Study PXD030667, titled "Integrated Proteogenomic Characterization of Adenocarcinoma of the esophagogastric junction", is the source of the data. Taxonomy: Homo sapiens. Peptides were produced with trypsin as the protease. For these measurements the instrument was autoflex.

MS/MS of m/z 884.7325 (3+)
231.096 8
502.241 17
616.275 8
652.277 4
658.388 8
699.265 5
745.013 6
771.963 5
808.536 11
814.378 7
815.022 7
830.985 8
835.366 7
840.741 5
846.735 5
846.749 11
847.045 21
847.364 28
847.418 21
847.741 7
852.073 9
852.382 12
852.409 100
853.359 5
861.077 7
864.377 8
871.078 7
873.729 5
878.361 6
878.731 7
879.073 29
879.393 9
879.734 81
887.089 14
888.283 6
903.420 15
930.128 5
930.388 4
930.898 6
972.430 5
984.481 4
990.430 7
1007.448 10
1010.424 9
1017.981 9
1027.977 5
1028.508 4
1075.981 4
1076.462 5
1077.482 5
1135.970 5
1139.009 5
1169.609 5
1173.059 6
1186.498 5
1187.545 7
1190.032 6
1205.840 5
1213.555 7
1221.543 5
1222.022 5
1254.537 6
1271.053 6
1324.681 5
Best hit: IPATEQTNQVIEKAS(ph)DSEEPEEK [low, 60%]
Fragment ions:
231.096 8 unassigned
502.241 17 unassigned
616.275 8 unassigned
652.277 4 unassigned
658.388 8 unassigned
699.265 5 unassigned
745.013 6 unassigned
771.963 5 unassigned
808.536 11 unassigned
814.378 7 unassigned
815.022 7 unassigned
830.985 8 unassigned
835.366 7 y(14)++
840.741 5 unassigned
846.735 5 unassigned
846.749 11 unassigned
847.045 21 y(22)+++
847.364 28 y(7)
847.418 21 unassigned
847.741 7 unassigned
852.073 9 precursor-H3PO4+++
852.382 12 unassigned
852.409 100 unassigned
853.359 5 unassigned
861.077 7 unassigned
864.377 8 unassigned
871.078 7 unassigned
873.729 5 unassigned
878.361 6 unassigned
878.731 7 precursor-H2O+++
879.073 29 precursor-NH3+++
879.393 9 unassigned
879.734 81 unassigned
887.089 14 unassigned
888.283 6 unassigned
903.420 15 b(16)++
930.128 5 unassigned
930.388 4 unassigned
930.898 6 unassigned
972.430 5 unassigned
984.481 4 unassigned
990.430 7 unassigned
1007.448 10 unassigned
1010.424 9 unassigned
1017.981 9 unassigned
1027.977 5 unassigned
1028.508 4 unassigned
1075.981 4 b(19)++
1076.462 5 unassigned
1077.482 5 unassigned
1135.970 5 unassigned
1139.009 5 unassigned
1169.609 5 unassigned
1173.059 6 unassigned
1186.498 5 unassigned
1187.545 7 unassigned
1190.032 6 unassigned
1205.840 5 unassigned
1213.555 7 unassigned
1221.543 5 y(21)++
1222.022 5 unassigned
1254.537 6 unassigned
1271.053 6 unassigned
1324.681 5 b(12)